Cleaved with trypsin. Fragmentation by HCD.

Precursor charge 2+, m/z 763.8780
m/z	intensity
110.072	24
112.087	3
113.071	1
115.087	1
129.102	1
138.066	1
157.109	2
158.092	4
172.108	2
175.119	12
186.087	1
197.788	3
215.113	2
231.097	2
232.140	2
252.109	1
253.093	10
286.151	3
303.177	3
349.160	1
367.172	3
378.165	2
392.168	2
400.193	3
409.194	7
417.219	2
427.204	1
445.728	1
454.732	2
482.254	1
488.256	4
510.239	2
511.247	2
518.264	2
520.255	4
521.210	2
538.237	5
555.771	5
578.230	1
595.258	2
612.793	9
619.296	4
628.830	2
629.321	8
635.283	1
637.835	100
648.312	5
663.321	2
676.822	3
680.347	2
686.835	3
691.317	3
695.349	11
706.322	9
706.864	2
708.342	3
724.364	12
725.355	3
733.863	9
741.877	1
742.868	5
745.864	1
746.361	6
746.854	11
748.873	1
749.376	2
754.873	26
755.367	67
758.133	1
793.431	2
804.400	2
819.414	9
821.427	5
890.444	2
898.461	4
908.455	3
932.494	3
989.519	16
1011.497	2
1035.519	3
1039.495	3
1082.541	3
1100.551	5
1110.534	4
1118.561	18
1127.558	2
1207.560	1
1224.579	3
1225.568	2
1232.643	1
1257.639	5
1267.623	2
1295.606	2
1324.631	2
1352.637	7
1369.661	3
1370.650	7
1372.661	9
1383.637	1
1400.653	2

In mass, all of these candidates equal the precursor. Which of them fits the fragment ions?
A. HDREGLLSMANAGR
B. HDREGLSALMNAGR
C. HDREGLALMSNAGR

Candidate A.

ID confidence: confident, 99%
Ion assignments:
  110.072 imm. H
  112.087 imm. R-NH3
  157.109 y1-H2O
  158.092 y1-NH3
  175.119 y1
  186.087 AN internal
  215.113 y2-NH3
  232.140 y2
  253.093 b2
  286.151 y3-NH3
  303.177 y3
  392.168 b3-NH3
  400.193 y4-NH3
  409.194 b3
  417.219 y4
  445.728 b8-H2O²⁺
  454.732 b8²⁺
  488.256 y5
  510.239 a4
  511.247 b9-H2O²⁺
  520.255 b9²⁺
  521.210 b4-NH3
  538.237 b4
  555.771 b10²⁺
  578.230 b5-NH3
  595.258 b5
  612.793 b11²⁺
  619.296 y6
  628.830 y12-H2O²⁺
  629.321 y12-NH3²⁺
  637.835 y12²⁺
  648.312 b12²⁺
  676.822 b13²⁺
  680.347 a6
  686.835 y13-NH3²⁺
  691.317 b6-NH3
  695.349 y13²⁺
  708.342 b6
  754.873 p-H2O²⁺
  755.367 p-NH3²⁺
  793.431 a7
  804.400 b7-NH3
  819.414 y8
  821.427 b7
  890.444 b8-H2O
  908.455 b8
  932.494 y9
  989.519 y10
  1011.497 a9
  1039.495 b9
  1082.541 a10
  1100.551 y11-H2O
  1110.534 b10
  1118.561 y11
  1207.560 b11-NH3
  1224.579 b11
  1257.639 y12-NH3
  1267.623 a12
  1295.606 b12
  1352.637 b13
  1372.661 y13-NH3